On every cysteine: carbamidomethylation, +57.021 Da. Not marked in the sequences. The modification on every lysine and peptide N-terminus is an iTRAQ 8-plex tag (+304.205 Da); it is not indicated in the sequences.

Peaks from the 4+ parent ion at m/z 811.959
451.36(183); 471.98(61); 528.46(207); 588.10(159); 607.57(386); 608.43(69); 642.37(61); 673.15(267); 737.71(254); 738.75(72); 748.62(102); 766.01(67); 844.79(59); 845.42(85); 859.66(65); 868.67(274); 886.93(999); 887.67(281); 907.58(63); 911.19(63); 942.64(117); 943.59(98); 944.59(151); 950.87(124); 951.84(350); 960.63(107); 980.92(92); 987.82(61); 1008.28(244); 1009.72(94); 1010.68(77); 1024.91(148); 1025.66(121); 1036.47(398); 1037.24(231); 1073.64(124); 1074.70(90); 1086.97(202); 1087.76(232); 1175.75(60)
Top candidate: PGVTEATITGLEPGTEYTIYVIALK
Probability correct: 0.90
Calculated monoisotopic mass: 3243.8104 Da; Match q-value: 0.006; Source protein: Fibronectin (Fn1, P04937); Order not shown by the fragments: P1-A6, G10-L11, P13-V21, I22-L24
Interpreted peaks: 451.36 -> y1 | 588.10 -> b9^2 | 673.15 -> b11^2 | 737.71 -> b12^2 | 748.62 -> y4 | 859.66 -> b6 | 886.93 -> y13^2 | 960.63 -> b7 | 1036.47 -> y16^2 | 1073.64 -> b8 | 1074.70 -> b8 13C | 1086.97 -> y17^2

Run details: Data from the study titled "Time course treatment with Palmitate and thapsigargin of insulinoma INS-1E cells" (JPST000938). The origin of the sample is Rattus rattus. Conditions of this sample: material: INS-1E insulinoma cells; strain: INS-1E. The protease here was trypsin. Recorded with CID fragmentation (instrument: LTQ Orbitrap Velos). Fragment tolerance: 0.5 m/z.